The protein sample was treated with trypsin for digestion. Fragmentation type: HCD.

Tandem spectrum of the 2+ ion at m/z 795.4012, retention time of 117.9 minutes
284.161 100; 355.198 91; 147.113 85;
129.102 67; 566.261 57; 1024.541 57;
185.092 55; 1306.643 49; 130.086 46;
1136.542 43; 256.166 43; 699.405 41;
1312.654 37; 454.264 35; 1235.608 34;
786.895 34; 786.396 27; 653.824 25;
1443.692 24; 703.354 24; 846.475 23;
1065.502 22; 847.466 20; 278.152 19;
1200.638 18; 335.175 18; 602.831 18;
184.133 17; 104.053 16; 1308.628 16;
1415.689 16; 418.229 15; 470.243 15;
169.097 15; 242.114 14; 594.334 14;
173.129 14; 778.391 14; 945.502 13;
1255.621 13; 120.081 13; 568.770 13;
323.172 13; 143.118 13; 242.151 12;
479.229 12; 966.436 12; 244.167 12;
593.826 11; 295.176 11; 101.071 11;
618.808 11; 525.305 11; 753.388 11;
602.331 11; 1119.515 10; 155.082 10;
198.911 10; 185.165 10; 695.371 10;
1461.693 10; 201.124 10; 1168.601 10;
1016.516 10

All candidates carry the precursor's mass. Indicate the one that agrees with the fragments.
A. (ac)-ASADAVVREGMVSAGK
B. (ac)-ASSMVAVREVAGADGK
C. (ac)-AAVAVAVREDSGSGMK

Chosen: C ((ac)-AAVAVAVREDSGSGMK).

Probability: 99%
Ions assigned: Imm-M at 104.053, y_1-H2O+ at 129.102, y_1-NH3+ at 130.086, y_1+ at 147.113, b_2+ at 185.092, int(AVA) at 242.151, a_3+ at 256.166, y_2+ at 278.152, b_3+ at 284.161, y_3+ at 335.175, b_4+ at 355.198, b_5+ at 454.264, y_5+ at 479.229, b_6+ at 525.305, y_6+ at 566.261, y_11++ at 568.770, y_13++ at 653.824, y_14++ at 703.354, prec-H2O++ at 786.396, prec-NH3++ at 786.895, y_9+ at 966.436, b_10+ at 1024.541, y_10+ at 1065.502, y_11-NH3+ at 1119.515, y_11+ at 1136.542, b_12+ at 1168.601, y_12+ at 1235.608, b_13+ at 1255.621, y_13+ at 1306.643, b_14+ at 1312.654, a_15+ at 1415.689, b_15+ at 1443.692